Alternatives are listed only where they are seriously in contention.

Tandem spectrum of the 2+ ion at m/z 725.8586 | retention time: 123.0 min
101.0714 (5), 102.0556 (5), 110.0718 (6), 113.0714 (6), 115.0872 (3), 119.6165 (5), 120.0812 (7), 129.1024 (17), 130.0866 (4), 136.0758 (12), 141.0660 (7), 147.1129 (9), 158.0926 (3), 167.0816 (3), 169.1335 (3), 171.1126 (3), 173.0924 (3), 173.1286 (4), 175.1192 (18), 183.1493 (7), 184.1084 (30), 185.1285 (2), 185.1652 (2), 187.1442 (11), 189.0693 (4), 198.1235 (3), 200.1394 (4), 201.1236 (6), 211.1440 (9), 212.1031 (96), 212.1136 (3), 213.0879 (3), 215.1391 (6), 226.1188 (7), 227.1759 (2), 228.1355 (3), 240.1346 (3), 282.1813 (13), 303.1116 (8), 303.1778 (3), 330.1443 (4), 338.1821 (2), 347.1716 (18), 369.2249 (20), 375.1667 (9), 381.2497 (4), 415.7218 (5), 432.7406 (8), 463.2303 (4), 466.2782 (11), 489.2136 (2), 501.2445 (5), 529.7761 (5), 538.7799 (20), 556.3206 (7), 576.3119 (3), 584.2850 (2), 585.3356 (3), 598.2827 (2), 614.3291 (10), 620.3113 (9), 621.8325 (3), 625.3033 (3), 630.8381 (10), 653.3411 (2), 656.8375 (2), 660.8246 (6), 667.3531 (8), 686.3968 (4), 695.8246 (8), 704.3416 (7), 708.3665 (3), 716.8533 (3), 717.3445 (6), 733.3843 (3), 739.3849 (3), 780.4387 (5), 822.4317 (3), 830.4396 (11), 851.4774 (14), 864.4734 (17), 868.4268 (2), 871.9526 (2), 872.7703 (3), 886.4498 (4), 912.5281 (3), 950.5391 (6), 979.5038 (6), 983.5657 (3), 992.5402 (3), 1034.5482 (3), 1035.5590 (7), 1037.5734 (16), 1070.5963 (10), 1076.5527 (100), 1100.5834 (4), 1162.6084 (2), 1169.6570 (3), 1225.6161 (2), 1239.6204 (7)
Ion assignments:
175.12: y1
338.18: y2
501.24: y3
614.33: y4
864.47: y6
432.74: y6²⁺
979.50: y7
1076.55: y8
538.78: y8²⁺
1239.62: y9
620.31: y9²⁺
141.07: b1
212.10: b2
375.17: b3
158.09: y1-NH3
529.78: y8-H2O²⁺
113.07: a1
184.11: a2
347.17: a3
716.85: p-H2O²⁺
717.34: p-NH3²⁺
213.09: internal PD
227.18: internal II
463.23: internal PDHI
576.31: internal PDHII
110.07: imm(H)
136.08: imm(Y)
Shortlist:
1. [Delta:H(2)C(2)]-NAYPDHIIYYR: fairly high, 85%
2. something unlisted: very low, 15%
Modifications: an acetaldehyde adduct on the N-terminus; Monoisotopic mass: 1449.7041 Da; Error: -1.0 ppm; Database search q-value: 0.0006; Measured neutral mass: 1449.703 Da

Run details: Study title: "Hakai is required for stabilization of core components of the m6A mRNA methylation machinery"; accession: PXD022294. Taxon: Drosophila melanogaster. Conditions of this sample: strain: S2R+; material: cells; genotype: control knockdown (lacZ dsRNA). Proteolysis: trypsin. Recorded with HCD fragmentation (instrument: Q Exactive Plus).